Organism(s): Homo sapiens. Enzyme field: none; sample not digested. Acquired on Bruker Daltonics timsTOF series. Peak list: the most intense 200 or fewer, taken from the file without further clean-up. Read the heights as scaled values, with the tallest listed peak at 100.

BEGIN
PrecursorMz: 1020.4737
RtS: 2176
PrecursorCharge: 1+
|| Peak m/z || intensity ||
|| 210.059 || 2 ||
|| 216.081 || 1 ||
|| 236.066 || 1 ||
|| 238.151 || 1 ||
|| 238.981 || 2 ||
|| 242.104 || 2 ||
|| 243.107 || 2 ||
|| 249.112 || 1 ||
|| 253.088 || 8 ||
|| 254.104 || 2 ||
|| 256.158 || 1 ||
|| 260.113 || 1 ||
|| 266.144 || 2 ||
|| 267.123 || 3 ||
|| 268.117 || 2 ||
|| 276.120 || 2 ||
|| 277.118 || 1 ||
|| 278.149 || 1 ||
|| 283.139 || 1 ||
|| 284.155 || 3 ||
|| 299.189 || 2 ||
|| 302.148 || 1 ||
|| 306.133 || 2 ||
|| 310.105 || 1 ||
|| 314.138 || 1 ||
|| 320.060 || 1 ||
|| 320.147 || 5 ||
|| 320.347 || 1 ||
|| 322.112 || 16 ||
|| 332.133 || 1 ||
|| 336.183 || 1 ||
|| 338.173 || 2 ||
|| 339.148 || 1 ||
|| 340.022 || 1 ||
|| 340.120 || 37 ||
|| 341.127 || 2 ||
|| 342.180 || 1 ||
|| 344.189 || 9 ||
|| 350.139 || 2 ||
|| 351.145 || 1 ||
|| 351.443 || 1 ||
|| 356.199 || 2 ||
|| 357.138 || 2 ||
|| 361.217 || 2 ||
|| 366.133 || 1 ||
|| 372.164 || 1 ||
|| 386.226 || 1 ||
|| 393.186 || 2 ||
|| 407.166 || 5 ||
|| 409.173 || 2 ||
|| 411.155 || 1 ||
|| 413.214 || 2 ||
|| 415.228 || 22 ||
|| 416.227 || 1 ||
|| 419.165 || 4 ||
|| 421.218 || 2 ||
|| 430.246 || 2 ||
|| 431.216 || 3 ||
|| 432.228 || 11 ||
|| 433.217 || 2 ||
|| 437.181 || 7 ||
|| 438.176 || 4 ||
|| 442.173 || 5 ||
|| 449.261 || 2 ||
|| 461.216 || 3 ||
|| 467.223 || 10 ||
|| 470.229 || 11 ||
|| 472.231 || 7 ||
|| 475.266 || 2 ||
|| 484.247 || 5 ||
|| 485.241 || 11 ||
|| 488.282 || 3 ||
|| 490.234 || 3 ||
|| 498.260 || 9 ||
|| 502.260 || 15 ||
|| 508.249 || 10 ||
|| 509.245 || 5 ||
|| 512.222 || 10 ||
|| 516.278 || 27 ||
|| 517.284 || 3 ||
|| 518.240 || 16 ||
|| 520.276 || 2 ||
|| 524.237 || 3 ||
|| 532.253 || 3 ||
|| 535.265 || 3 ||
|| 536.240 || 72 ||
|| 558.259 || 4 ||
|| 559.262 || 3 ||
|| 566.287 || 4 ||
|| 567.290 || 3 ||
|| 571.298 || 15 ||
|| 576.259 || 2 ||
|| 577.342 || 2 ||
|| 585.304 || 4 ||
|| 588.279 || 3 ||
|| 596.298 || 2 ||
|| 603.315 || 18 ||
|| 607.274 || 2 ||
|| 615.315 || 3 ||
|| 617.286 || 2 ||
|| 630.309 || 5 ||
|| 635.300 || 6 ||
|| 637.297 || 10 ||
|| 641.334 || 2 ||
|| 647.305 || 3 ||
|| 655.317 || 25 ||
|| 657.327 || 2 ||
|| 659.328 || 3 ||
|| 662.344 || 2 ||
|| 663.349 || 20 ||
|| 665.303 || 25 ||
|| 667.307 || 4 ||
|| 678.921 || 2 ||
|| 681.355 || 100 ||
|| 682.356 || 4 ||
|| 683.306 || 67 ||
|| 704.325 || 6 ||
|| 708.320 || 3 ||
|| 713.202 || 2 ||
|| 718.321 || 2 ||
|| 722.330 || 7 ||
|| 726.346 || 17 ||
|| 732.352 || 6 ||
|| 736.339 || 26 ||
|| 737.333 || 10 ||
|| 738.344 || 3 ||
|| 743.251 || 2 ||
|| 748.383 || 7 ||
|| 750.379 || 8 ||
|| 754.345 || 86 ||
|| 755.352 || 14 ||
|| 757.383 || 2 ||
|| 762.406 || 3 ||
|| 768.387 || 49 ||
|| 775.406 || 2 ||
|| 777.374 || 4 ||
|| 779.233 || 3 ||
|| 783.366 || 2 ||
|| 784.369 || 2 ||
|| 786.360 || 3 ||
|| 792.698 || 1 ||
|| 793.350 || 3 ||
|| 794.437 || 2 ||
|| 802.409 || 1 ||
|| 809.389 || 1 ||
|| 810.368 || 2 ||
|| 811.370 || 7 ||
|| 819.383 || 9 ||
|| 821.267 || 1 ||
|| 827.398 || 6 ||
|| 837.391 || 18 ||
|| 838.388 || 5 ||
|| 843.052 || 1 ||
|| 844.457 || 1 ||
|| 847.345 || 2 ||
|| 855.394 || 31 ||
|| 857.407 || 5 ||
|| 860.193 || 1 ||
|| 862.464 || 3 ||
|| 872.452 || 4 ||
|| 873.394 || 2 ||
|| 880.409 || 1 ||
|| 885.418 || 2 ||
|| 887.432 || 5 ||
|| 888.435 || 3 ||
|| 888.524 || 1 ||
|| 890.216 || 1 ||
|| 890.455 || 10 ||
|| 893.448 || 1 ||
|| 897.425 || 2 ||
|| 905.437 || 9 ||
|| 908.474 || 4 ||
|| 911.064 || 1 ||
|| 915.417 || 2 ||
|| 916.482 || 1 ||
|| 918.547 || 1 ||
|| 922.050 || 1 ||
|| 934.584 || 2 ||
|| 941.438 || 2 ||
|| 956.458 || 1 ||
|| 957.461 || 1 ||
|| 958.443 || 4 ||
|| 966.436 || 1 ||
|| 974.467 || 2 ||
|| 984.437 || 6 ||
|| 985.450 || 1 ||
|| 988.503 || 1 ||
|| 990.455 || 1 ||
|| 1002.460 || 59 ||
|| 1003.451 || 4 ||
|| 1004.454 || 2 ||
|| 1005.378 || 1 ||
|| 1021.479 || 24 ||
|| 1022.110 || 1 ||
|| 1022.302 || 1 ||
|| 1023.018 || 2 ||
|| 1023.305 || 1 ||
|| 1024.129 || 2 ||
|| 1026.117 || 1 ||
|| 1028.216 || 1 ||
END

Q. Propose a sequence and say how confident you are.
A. DHSPVFATF
P(correct): 99%

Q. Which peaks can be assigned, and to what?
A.
253.088 b2
266.144 SPV-H2O internal
284.155 SPV internal
338.173 y3
340.120 b3
341.127 b3 13C
344.189 PVF internal
409.173 a4
415.228 PVFA internal
416.227 PVFA internal 13C
419.165 b4-H2O
421.218 HSPV internal
437.181 b4
467.223 y4-H2O
485.241 y4
508.249 a5
509.245 a5 13C
516.278 PVFAT internal
517.284 PVFAT internal 13C
518.240 b5-H2O
536.240 b5
566.287 y5-H2O
567.290 y5-H2O 13C
655.317 a6
663.349 y6-H2O
665.303 b6-H2O
681.355 y6
682.356 y6 13C
683.306 b6
726.346 a7
736.339 b7-H2O
737.333 b7-H2O 13C
738.344 b7-H2O 13C2
750.379 y7-H2O
754.345 b7
755.352 b7 13C
768.387 y7
827.398 a8
837.391 b8-H2O
838.388 b8-H2O 13C
855.394 b8
887.432 y8-H2O
888.435 y8-H2O 13C
905.437 y8
1002.460 precursor-H2O
1003.451 precursor-NH3
1004.454 precursor-NH3 13C

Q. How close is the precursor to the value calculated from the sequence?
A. The calculated value is m/z 1020.4785, and the resulting error is -4.7 ppm.

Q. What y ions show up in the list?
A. y3, y4, y6, y7 and y8.

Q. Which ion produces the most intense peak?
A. m/z 681.355 is assigned as y6, that is, the last 6 residues (PVFATF), charge 1+.